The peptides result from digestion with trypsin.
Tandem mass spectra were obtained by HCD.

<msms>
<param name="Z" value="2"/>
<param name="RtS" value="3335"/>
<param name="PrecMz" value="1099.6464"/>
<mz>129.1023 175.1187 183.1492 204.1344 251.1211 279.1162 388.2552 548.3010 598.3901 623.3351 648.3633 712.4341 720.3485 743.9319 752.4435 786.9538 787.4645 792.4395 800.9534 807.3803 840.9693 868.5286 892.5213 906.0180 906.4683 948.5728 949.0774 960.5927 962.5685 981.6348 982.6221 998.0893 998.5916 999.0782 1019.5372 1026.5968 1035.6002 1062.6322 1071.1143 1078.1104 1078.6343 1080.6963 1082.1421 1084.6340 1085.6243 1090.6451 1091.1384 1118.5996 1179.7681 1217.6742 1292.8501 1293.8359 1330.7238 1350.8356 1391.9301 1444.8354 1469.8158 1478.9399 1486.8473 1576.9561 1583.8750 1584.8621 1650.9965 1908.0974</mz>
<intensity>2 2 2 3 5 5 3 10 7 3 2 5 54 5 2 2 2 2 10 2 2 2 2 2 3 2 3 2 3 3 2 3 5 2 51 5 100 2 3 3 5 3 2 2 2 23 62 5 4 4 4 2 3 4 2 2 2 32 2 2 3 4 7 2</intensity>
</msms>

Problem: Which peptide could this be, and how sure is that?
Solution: MFLRGDSVIVVLRNPLIAGK
Estimated confidence: 99%
Close rivals: none

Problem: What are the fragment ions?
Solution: prec-NH3++ at 1091.1384, b6 at 720.3485, b9 at 1019.5372, y14 at 1478.9399, prec-H2O++ at 1090.6451, b14++ at 800.9534, b4 at 548.3010, y6 at 598.3901, y16 at 1650.9965, b13++ at 743.9319, y7 at 712.4341, b19++ at 1026.5968, b2 at 279.1162, b10 at 1118.5996, a2 at 251.1211, b18++ isotope at 998.5916, y11 at 1179.7681, b11 at 1217.6742, y12 at 1292.8501, b14-NH3 at 1583.8750, b17++ at 962.5685, y10 at 1080.6963, b18++ at 998.0893, y4 at 388.2552, y2 at 204.1344, b8 at 906.4683, y9 at 981.6348, y1-H2O at 129.1023, b16++ at 906.0180, b7 at 807.3803, y8 at 868.5286, b13 at 1486.8473, b14-NH3++ at 792.4395, y15-NH3 at 1576.9561, y13 at 1391.9301, y18++ at 960.5927, b13-NH3 at 1469.8158, b15-NH3++ at 840.9693

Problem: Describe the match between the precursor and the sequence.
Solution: theoretical_mz=1099.6457; error=+0.6 ppm.

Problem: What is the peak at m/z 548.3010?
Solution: The m/z 548.3010 peak is b4, meaning the first 4 residues (MFLR), charge 1+.

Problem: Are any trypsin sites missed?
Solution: n = 2; after R4 and R13.